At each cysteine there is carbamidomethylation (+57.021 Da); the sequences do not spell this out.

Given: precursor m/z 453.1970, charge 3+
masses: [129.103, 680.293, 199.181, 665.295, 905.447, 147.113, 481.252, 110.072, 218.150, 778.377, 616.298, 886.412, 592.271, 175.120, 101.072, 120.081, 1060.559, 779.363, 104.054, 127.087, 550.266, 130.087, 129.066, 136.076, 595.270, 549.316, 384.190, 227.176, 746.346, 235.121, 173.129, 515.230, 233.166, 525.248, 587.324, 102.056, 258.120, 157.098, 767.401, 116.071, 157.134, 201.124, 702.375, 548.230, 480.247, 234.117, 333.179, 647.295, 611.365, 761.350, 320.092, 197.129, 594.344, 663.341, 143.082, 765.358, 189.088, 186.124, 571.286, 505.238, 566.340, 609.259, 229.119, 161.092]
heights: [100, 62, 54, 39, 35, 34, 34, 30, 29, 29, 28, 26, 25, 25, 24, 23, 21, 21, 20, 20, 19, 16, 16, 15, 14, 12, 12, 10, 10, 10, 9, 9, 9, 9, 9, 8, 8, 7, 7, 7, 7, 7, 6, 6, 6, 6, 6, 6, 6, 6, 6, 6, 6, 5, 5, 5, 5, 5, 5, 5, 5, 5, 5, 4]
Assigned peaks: 147.11 y1 +K, 218.15 y2 +A, 333.18 y3 +D, 480.25 y4 +F, 595.27 y5 +D, 779.36 y7 +PS, 129.10 y1-H2O, 130.09 y1-NH3, 201.12 y2-NH3, 761.35 y7-H2O, 515.23 b5-CH4SO, 104.05 imm(M), 120.08 imm(F)
Best match: MKGDM(ox)PSDFDAK (confidence 65%); M(ox)KGDMPSDFDAK (confidence 35%)
These differ only in where the modification sits.
Measured neutral mass: 1356.569 Da

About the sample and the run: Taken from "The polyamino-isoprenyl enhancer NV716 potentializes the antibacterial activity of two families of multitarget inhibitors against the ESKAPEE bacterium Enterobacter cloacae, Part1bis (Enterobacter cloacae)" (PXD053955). This sample is of Enterobacter cloacae origin. Sample details: strain: ATCC 23355; material: cell lysate; extract: streptavidin enrichment of click-labelled proteins. The protease used was trypsin. Data acquired on Q Exactive Plus. Where isotope peaks gave a fragment's charge, it was converted to its singly charged m/z.